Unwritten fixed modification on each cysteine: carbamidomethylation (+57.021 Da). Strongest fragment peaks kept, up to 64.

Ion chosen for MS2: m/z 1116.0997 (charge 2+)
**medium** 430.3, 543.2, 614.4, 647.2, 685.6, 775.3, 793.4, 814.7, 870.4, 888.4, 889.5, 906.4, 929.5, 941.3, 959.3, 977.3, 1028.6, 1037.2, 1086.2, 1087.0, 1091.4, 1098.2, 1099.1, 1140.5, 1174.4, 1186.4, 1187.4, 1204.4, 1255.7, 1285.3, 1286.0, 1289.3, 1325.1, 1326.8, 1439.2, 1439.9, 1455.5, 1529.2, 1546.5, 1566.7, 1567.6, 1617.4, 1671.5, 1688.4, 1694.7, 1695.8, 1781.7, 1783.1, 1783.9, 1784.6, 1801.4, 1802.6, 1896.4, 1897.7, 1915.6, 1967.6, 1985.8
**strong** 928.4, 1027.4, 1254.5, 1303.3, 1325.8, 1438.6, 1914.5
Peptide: GTSGFSGAQLANLVNEAALLAAR (99%)
PTMs: none; Precursor mass error: +6.4 ppm; Matched intensity: 61%; Observed mass: 2230.185 Da; Order not fixed by the main ion series: G1-T2, S3-F5, G7-A8, N15-E16, L20-R23
Marked peaks: 430.3 (y4+), 543.2 (y5+), 614.4 (y6+), 647.2 (b8-H2O+), 793.4 (b9+), 906.4 (b10+), 928.4 (y9+), 929.5 (y9+ M+1), 959.3 (b11-H2O+), 977.3 (b11+), 1027.4 (y10+), 1028.6 (y10+ M+1), 1037.2 (y21++), 1091.4 (b12+), 1140.5 (y11+), 1186.4 (b13-H2O+), 1204.4 (b13+), 1254.5 (y12+), 1255.7 (y12+ M+1), 1303.3 (b14+), 1325.8 (y13+), 1326.8 (y13+ M+1), 1438.6 (y14+), 1546.5 (b16+), 1566.7 (y15+), 1567.6 (y15+ M+1), 1617.4 (b17+), 1671.5 (b18-NH3+), 1688.4 (b18+), 1694.7 (y17+), 1695.8 (y17+ M+1), 1781.7 (y18+), 1784.6 (b19-NH3+), 1985.8 (y20+ or b21+)

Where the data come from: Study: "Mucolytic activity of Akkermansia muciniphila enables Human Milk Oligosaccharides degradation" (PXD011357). Biological source: Akkermansia muciniphila ATCC BAA-835. Conditions of this sample: strain: Muc T (ATCC BAA-835); material: cells; genotype: wild type; medium: basal medium with 0.5% purified mucin; time: 15 h. Proteins were proteolysed with trypsin. Peptides were fragmented with CID and the spectra were recorded on LTQ Orbitrap. Fragments were measured at unit resolution, so match them within 0.5 m/z.